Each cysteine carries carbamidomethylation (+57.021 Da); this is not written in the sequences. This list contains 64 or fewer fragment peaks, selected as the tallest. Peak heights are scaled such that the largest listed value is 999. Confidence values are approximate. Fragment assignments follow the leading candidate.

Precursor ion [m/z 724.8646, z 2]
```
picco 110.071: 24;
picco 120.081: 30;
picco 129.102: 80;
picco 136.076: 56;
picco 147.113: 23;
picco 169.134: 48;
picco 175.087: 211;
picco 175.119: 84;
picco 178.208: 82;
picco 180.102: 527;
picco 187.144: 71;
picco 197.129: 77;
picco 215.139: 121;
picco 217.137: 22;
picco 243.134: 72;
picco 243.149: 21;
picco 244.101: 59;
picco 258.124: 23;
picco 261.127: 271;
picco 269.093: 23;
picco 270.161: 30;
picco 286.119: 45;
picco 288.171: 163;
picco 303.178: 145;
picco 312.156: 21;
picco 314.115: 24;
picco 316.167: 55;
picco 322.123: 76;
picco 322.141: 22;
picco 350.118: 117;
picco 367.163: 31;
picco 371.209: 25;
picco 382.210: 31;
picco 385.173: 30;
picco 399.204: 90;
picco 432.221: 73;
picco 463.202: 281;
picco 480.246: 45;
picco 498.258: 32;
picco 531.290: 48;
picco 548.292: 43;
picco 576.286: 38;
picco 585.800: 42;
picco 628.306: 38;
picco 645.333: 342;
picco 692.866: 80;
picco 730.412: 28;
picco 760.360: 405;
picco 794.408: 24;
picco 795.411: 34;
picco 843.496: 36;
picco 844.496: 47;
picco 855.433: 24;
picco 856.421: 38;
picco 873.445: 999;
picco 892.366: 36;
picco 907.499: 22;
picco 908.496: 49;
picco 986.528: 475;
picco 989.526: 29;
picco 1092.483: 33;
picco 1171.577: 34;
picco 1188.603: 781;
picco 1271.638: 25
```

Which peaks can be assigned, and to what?
y1: 175.12
b2-64: 197.13
b2: 261.13
internal W(+15.99)I-28: 288.17
y3: 303.18
internal W(+15.99)I: 316.17
internal M(+15.99)W(+15.99)-28: 322.12
internal M(+15.99)W(+15.99): 350.12
b3-64: 399.20
y4: 432.22
b3: 463.20
y5: 531.29
a4: 548.29
b4: 576.29
y10-18^2: 585.80
y6-17: 628.31
y6: 645.33
parent-64^2: 692.87
y7: 760.36
y8-18: 855.43
y8-17: 856.42
y8: 873.45
y9: 986.53
y10-17: 1171.58
y10: 1188.60
y11-64: 1271.64

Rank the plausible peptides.
1) IM(+15.99)W(+15.99)ILDNVEGAR - confident, 99%

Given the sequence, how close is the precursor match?
A theoretical m/z of 724.8638 puts the error at +1.2 ppm.

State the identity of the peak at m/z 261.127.
Peak m/z 261.127 -> b2: the first 2 residues (IM), charge 1+.